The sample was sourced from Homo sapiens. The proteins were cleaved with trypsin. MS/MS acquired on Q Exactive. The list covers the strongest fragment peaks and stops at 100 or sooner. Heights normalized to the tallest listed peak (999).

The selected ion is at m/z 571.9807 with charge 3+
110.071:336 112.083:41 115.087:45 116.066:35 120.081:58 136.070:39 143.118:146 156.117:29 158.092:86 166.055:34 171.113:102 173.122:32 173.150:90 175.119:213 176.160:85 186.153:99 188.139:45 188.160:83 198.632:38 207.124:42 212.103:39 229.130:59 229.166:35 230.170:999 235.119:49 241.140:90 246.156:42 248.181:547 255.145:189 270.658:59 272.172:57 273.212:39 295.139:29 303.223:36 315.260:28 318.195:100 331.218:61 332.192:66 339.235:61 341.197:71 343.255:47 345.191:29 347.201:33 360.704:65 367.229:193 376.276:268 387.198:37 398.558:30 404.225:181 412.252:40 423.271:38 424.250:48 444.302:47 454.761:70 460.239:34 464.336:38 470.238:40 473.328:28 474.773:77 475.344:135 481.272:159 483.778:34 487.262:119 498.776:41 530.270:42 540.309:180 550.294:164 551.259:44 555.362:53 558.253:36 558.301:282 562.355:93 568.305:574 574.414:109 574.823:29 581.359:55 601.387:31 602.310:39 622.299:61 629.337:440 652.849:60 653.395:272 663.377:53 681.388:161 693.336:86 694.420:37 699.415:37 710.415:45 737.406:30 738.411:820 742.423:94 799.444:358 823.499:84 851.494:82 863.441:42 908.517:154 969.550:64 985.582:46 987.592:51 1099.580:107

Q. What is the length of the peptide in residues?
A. Number of residues: 16.

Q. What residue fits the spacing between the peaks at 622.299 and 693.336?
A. Subtraction gives 71.037, which matches the residue mass of alanine (A) (71.037).

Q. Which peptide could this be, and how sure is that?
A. (+229.16)-HGGSLGLGLAAM(+15.99)GTAR
Posterior probability: 99%

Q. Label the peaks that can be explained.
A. H immonium = 110.071, y1-NH3 = 158.092, y1 = 175.119, y2-NH3 = 229.130, tag ion = 230.170, b3++ = 241.140, y2 = 246.156, b5-H2O++ = 332.192, a1 = 339.235, b5++ = 341.197, y3 = 347.201, b6-H2O++ = 360.704, b1 = 367.229, y4-NH3 = 387.198, y4 = 404.225, b2 = 424.250, b8++ = 454.761, b3 = 481.272, y5-CH4SO = 487.262, a4 = 540.309, b4-H2O = 550.294, y5 = 551.259, y6-CH4SO = 558.301, b4 = 568.305, y6 = 622.299, y7-CH4SO = 629.337, a5 = 653.395, b5-H2O = 663.377, b5 = 681.388, y7 = 693.336, a6 = 710.415, b6 = 738.411, y8-CH4SO = 742.423, y9-CH4SO = 799.444, a7 = 823.499, b7 = 851.494, y9 = 863.441, b8 = 908.517, y11-CH4SO = 969.550